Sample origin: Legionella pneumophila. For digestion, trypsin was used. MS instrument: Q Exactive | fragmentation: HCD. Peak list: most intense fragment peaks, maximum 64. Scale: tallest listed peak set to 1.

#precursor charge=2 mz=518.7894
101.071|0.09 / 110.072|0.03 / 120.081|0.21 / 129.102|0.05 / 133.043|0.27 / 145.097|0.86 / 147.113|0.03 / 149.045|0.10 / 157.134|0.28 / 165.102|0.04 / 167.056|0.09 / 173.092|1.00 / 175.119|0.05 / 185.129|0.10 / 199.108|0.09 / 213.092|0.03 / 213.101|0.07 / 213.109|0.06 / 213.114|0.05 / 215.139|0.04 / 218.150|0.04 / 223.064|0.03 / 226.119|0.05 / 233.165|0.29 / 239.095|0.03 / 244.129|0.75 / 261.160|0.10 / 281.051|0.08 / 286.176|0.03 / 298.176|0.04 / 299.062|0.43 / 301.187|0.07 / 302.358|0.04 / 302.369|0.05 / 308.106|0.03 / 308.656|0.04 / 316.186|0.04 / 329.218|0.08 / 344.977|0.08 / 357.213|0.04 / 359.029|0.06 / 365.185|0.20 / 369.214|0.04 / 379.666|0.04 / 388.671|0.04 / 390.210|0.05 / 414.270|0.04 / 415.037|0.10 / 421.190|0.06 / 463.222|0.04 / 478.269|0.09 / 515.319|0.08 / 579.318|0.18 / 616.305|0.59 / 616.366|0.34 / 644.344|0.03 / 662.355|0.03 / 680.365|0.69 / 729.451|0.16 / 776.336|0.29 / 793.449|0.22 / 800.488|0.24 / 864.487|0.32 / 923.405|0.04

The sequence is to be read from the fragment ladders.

Precursor at m/z 518.7894 and 2+, hence neutral mass 1035.564 Da.

From a start of water plus a proton (19.018), the y ions read from the C-terminal end:
y1 147.113: +128.095 = K
y2 218.150: +71.037 = A
y3 365.185: +147.035 = M(+15.99)
y4 478.269: +113.084 = L/I
y5 579.318: +101.049 = T
y6 680.365: +101.047 = T
y7 793.449: +113.084 = L/I
y8 864.487: +71.038 = A
Step from the last y ion to MH+: 172.08 = a gap that may be A + T (this step gives no order)

b series, reading in from the N-terminus, initial value a proton (1.007):
b2 173.092: +172.085 = a gap that may be A + T (this step gives no order)
b3 244.129: +71.037 = A
b4 357.213: +113.084 = L/I

These singly charged ions give only part of the sequence: <172.085>ALTTLM(ox)AK. Each L may be isoleucine.

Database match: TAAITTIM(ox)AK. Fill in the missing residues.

Gap 172.085 -> TA (172.085)
Peptide mass: 1035.563 Da (calculated).

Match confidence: 99%
Peak identities:
129.102: y1-H2O
145.097: a2
147.113: y1
157.134: int. AI-CO
173.092: b2
185.129: int. AI
215.139: int. IT
218.150: y2
226.119: b3-H2O
244.129: b3
286.176: int. AIT
298.176: int. ITT-H2O
301.187: y3-CH4SO
316.186: int. ITT
329.218: a4
357.213: b4
365.185: y3
414.270: y4-CH4SO
463.222: int. TTIM(ox)
478.269: y4
515.319: y5-CH4SO
579.318: y5
616.366: y6-CH4SO
662.355: y6-H2O
680.365: y6
729.451: y7-CH4SO
793.449: y7
800.488: y8-CH4SO
864.487: y8